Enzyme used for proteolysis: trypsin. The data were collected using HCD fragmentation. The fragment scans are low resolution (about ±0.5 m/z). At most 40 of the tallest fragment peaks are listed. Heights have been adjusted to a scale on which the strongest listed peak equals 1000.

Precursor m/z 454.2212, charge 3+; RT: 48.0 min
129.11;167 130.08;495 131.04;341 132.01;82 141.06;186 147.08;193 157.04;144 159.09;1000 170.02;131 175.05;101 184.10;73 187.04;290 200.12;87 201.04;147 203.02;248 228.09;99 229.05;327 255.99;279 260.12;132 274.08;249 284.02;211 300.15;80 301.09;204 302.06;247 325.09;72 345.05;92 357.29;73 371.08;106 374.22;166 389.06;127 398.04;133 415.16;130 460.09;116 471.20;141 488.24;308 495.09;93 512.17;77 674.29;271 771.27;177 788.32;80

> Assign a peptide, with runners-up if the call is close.
ASDADLNWNNLK
Confidence: secure
Also possible: nothing close

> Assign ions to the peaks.
129.11 (y1-H2O), 130.08 (y1-NH3), 141.06 (b2-H2O), 147.08 (y1), 255.99 (b3-H2O), 260.12 (y2), 274.08 (b3), 345.05 (b4), 357.29 (y3-NH3), 374.22 (y3), 460.09 (b5), 471.20 (y4-NH3), 488.24 (y4), 674.29 (y5), 788.32 (y6)

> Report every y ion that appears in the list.
y1, y2, y3, y4, y5 and y6.

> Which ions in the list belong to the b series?
b3, b4 and b5.